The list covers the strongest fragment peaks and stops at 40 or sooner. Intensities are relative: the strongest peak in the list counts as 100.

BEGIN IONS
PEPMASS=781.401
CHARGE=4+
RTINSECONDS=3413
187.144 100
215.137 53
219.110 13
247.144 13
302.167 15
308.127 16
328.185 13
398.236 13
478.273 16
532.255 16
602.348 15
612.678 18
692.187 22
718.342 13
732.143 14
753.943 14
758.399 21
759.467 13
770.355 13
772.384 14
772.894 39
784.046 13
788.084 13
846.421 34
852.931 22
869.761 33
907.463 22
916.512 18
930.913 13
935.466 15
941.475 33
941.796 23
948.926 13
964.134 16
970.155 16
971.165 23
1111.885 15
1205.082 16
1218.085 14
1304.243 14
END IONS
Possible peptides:
1) TLSTIATSTDAASVVHSTDLVVEAIVENLK plus a potassium ion in place of a proton (+37.956 Da), site not determined: weak
Precursor neutral mass: 3121.575 Da
Matched peaks: 602.348 is y5; 852.931 is y15 2+; 1218.085 is y23 2+; 869.761 is y25 3+; 907.463 is y26 3+; 970.155 is y28 3+; 215.137 is b2; 302.167 is b3; 948.926 is b19 2+; 187.144 is a2; 328.185 is int VVE

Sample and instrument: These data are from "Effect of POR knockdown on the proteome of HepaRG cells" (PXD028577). Material from Homo sapiens was analysed. Experimental condition: strain: HepaRG; material: differentiated HepaRG cells. Digestion of the proteins employed trypsin. Acquisition instrument: 6550 iFunnel Q-TOF LC/MS.